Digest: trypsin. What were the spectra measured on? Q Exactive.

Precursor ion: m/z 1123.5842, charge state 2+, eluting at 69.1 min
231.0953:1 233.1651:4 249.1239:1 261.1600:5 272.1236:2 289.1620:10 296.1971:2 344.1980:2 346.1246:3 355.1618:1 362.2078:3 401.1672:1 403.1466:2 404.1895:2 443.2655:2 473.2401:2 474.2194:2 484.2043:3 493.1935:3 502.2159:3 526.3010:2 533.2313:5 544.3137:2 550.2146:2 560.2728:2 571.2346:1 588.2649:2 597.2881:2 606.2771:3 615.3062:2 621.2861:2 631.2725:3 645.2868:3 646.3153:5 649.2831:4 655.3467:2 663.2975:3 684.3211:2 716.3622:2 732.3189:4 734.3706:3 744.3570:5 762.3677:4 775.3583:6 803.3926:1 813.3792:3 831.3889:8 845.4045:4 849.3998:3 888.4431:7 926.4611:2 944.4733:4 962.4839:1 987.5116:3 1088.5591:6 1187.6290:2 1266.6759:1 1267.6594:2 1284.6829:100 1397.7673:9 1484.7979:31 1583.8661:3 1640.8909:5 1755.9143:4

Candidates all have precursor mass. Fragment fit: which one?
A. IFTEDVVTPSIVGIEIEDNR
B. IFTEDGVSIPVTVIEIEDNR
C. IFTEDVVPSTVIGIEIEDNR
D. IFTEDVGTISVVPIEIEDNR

B (IFTEDGVSIPVTVIEIEDNR).

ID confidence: very strong
Peak identities:
  289.1620 y(2)
  404.1895 y(3)
  533.2313 y(4)
  646.3153 y(5)
  775.3583 y(6)
  888.4431 y(7)
  987.5116 y(8)
  1088.5591 y(9)
  1187.6290 y(10)
  1284.6829 y(11)
  1397.7673 y(12)
  1484.7979 y(13)
  1583.8661 y(14)
  1640.8909 y(15)
  1755.9143 y(16)
  261.1600 b(2)
  362.2078 b(3)
  606.2771 b(5)
  663.2975 b(6)
  762.3677 b(7)
  849.3998 b(8)
  962.4839 b(9)
  1266.6759 y(11)-H2O
  1267.6594 y(11)-NH3
  344.1980 b(3)-H2O
  473.2401 b(4)-H2O
  588.2649 b(5)-H2O
  645.2868 b(6)-H2O
  744.3570 b(7)-H2O
  831.3889 b(8)-H2O
  944.4733 b(9)-H2O
  233.1651 a(2)
  734.3706 a(7)
  231.0953 internal TE
  249.1239 internal FT
  272.1236 internal DGV
  346.1246 internal TED
  401.1672 internal EDGV
  403.1466 internal TEDG
  493.1935 internal FTED